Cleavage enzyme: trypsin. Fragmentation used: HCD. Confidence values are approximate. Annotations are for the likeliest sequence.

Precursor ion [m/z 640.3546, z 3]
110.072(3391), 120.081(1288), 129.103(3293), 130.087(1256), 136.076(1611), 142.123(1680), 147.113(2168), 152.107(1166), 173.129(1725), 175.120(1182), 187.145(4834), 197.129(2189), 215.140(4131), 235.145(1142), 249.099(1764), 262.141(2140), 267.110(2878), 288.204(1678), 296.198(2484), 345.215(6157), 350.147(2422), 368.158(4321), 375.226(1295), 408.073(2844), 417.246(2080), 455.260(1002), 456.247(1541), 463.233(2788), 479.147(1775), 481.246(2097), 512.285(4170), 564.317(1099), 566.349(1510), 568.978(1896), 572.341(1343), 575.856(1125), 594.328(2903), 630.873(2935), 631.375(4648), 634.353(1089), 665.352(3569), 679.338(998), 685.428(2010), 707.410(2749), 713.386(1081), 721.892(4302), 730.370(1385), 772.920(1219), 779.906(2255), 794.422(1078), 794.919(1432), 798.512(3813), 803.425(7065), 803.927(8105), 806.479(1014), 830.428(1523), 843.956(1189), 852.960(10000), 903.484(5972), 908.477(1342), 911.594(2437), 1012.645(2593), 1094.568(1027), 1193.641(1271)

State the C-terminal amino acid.
It is lysine (K).

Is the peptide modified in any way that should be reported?
No reportable modification.

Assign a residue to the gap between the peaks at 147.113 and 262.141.
The two peaks differ by 115.028; this matches aspartate (D), residue mass 115.027.

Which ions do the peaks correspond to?
y1: 147.113
y2: 262.141
y3: 375.226
y4: 512.285
y11++: 665.352
y12++: 721.892
y13++: 803.425
y14++: 852.960
y14+++: 568.978
y15++: 903.484
b2: 215.140
b13++: 772.920
y1-H2O: 129.103
y1-NH3: 130.087
y12-NH3++: 713.386
y13-H2O++: 794.422
y13-NH3++: 794.919
y14-H2O++: 843.956
b2-H2O: 197.129
b3-H2O: 296.198
b5-H2O: 572.341
a2: 187.145
prec-H2O+++: 634.353
H immonium: 110.072
F immonium: 120.081
Y immonium: 136.076
y13++ iso1: 803.927

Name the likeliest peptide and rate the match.
LTVYLGKRDFVDHLDK (0.99)